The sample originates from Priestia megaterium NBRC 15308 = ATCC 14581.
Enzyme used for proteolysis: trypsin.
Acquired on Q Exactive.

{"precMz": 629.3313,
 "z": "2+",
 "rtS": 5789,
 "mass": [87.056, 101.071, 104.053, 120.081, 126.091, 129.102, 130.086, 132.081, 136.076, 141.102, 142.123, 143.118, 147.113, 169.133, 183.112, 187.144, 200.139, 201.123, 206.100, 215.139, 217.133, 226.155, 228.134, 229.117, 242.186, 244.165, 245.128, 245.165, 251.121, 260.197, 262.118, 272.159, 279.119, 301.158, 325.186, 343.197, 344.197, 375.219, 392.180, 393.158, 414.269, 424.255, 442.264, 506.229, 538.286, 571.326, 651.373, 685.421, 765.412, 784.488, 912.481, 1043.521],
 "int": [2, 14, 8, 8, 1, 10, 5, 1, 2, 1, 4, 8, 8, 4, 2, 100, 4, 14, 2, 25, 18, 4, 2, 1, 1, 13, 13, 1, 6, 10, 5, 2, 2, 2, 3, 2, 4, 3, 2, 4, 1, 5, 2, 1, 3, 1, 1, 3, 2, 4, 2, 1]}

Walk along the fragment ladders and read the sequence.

In neutral form, the 2+ precursor at m/z 629.3313 has a mass of 1256.648 Da.

The y ladder begins at 19.018 (water plus a proton) and is read from the C-terminus:
y1 147.113: +128.095 = K
y2 260.197: +113.084 = L/I
y3 375.219: +115.022 = D
y4 538.286: +163.067 = Y
y5 651.373: +113.087 = L/I
y6 765.412: +114.039 = N
y7 912.481: +147.069 = F
y8 1043.521: +131.040 = M
The whole peptide (MH+) lies 214.13 above the last y ion, matching maybe L/I + T; order not shown

Partial sequence: <gap 214.13>MFNLYDLK. I and L are not distinguished.

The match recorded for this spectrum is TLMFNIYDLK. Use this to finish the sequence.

214.13: TL, 214.132 by calculation
The peptide's calculated mass is 1256.647 Da.

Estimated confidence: 99%
Assigned peaks: {"87.06": "imm. N", "104.05": "imm. M", "120.08": "imm. F", "129.10": "y_1-H2O+", "130.09": "y_1-NH3+", "136.08": "imm. Y", "147.11": "y_1+", "187.14": "a_2+", "200.14": "int(NI-CO)", "201.12": "int(DL-CO)", "215.14": "b_2+", "228.13": "int(NI)", "229.12": "int(DL)", "242.19": "y_2-H2O+", "260.20": "y_2+", "262.12": "int(FN)", "375.22": "y_3+", "392.18": "int(IYD)", "393.16": "int(MFN)", "538.29": "y_4+", "651.37": "y_5+", "765.41": "y_6+", "912.48": "y_7+", "1043.52": "y_8+"}